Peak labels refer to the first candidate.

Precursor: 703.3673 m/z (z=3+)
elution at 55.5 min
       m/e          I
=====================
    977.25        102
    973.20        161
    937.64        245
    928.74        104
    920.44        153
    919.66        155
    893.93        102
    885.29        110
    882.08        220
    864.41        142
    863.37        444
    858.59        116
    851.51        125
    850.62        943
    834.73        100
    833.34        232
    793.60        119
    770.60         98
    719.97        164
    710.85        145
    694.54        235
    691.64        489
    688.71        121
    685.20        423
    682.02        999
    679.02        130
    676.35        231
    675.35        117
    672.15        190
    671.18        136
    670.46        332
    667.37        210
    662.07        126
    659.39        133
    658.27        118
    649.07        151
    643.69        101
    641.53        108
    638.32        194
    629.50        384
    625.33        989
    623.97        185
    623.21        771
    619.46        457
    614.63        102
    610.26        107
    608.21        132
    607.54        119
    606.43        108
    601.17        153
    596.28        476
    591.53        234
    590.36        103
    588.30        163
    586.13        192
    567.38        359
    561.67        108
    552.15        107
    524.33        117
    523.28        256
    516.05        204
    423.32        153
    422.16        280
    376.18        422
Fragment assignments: 376.18 is y1; 523.28 is y2; 670.46 is y3; 833.34 is y4; 920.44 is y5; 623.21 is y8^2; 850.62 is y10^2; 567.38 is y10^3; 893.93 is y11^2; 596.28 is y11^3; 937.64 is y12^2; 625.33 is y12^3; 973.20 is y13^2; 863.37 is b6; 638.32 is b10^2; 719.97 is b11^2; 524.33 is y2 M+1; 864.41 is b6 M+1
Possible sequences: {"YASSPK(tmt)PNNSYM(ox)FK(tmt)": "99%"}
Elemental formula: C90[13C]8H148N20[15N]2O27S; Calculated monoisotopic mass: 2107.0814 Da; Precursor error: -0.6 ppm; Explained intensity: 43%; Bond coverage: 10 of 13; Taxon: Homo sapiens; Residues whose order the peaks leave open: P5-K6, P7-N9

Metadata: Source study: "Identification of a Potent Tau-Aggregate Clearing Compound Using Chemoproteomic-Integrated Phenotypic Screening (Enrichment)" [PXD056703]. This sample is of Homo sapiens origin. The sample: strain: SH-SY5Y; material: cell lysate; extract: streptavidin enrichment of probe-labelled proteins. Proteins were subjected to digestion with trypsin. MS2 spectra: CID, acquired on Orbitrap Fusion Lumos. Low-resolution MS/MS; allow 0.5 m/z on fragment masses.